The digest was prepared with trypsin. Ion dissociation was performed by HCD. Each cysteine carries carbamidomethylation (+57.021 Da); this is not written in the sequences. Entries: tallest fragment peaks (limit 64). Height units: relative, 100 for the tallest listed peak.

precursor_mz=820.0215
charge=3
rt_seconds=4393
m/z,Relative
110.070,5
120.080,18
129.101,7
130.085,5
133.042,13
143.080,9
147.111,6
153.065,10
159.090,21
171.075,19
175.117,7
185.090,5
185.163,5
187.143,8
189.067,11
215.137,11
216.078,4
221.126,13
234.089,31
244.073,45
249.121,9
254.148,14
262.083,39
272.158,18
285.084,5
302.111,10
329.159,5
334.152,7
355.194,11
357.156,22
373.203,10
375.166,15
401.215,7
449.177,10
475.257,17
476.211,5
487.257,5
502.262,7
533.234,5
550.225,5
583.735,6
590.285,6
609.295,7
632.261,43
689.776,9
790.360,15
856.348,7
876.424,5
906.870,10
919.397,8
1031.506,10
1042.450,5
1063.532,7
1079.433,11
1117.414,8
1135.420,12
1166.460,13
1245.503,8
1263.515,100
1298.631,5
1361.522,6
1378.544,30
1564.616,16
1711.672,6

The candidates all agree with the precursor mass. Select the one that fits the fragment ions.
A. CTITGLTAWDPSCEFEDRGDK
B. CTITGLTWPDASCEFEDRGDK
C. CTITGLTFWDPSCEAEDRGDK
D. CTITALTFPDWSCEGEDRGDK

C, CTITGLTFWDPSCEAEDRGDK.

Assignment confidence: 99%
Peak labels:
* 147.111 = y1
* 475.257 = y4
* 590.285 = y5
* 790.360 = y7
* 919.397 = y8
* 1079.433 = y9
* 1166.460 = y10
* 583.735 = y10 2+
* 1263.515 = y11
* 632.261 = y11 2+
* 1378.544 = y12
* 689.776 = y12 2+
* 1564.616 = y13
* 1711.672 = y14
* 856.348 = y14 2+
* 906.870 = y15 2+
* 1042.450 = y18 2+
* 262.083 = b2
* 375.166 = b3
* 476.211 = b4
* 533.234 = b5
* 129.101 = y1-H2O
* 130.085 = y1-NH3
* 1245.503 = y11-H2O
* 1361.522 = y12-NH3
* 244.073 = b2-H2O
* 357.156 = b3-H2O
* 876.424 = b8-H2O
* 133.042 = a1
* 234.089 = a2
* 185.090 = int PS
* 187.143 = int TI-CO
* 215.137 = int TI
* 221.126 = int TF-CO
* 249.121 = int TF
* 254.148 = int ITG-H2O
* 272.158 = int ITG
* 302.111 = int WD
* 334.152 = int FW
* 373.203 = int TITG
* 449.177 = int FWD
* 550.225 = int TFWD
* 120.080 = imm F
* 159.090 = imm W